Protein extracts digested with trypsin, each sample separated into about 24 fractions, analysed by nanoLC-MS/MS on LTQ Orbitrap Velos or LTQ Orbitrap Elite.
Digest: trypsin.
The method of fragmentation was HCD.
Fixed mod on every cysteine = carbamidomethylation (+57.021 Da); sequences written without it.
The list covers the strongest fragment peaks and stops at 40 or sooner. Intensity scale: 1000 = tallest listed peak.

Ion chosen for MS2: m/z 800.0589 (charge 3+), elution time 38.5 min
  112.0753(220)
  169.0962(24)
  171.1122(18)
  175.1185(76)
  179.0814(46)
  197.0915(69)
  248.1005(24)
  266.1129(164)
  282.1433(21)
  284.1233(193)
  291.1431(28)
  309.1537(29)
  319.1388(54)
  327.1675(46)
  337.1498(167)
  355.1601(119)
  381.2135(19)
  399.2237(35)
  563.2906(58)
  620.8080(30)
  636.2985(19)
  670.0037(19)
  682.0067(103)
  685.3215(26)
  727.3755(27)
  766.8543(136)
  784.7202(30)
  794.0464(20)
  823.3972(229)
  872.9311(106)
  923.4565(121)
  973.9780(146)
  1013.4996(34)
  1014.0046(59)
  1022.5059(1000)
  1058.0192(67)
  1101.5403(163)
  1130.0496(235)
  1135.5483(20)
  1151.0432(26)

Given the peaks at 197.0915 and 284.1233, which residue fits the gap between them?
The step is 87.0318; serine (S) has residue mass 87.0320 and matches it.

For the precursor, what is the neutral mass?
Computed: 2397.155 Da. Method: (m/z − 1.00728) × 3.

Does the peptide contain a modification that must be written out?
Yes; acetylation on the N-terminus.

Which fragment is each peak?
1022.5059  y(18)^2
1130.0496  y(21)^2
823.3972  y(14)^2
112.0753  a(1)
284.1233  b(3)
337.1498  b(4)-H2O
266.1129  b(3)-H2O
1101.5403  y(20)^2
973.9780  y(17)^2
766.8543  y(13)^2
923.4565  y(16)^2
355.1601  b(4)
872.9311  y(15)^2
175.1185  y(1)
197.0915  b(2)
1058.0192  y(19)^2
1014.0046  y(18)-H2O^2 M+1
563.2906  y(10)^2
179.0814  b(2)-H2O
327.1675  a(4)
399.2237  PTTV internal
1013.4996  y(18)-H2O^2
620.8080  y(11)^2
727.3755  y(7)
685.3215  y(12)^2
169.0962  a(2)
794.0464  parent-H2O^3
636.2985  b(7)-H2O

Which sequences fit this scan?
[+42.0106]-PGSAPTTVIYEDNQRPSGVPDR [confident]

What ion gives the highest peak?
m/z: 1022.5059 | Ion: y(18)^2 | Description: the last 18 residues (PTTVIYEDNQRPSGVPDR), charge 2+

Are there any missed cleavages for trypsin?
No, none.

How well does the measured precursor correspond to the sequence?
The calculated m/z comes out at 800.0593, for an error of -0.5 ppm.

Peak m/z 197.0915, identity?
m/z 197.0915 is b(2): the first 2 residues (PG), charge 1+.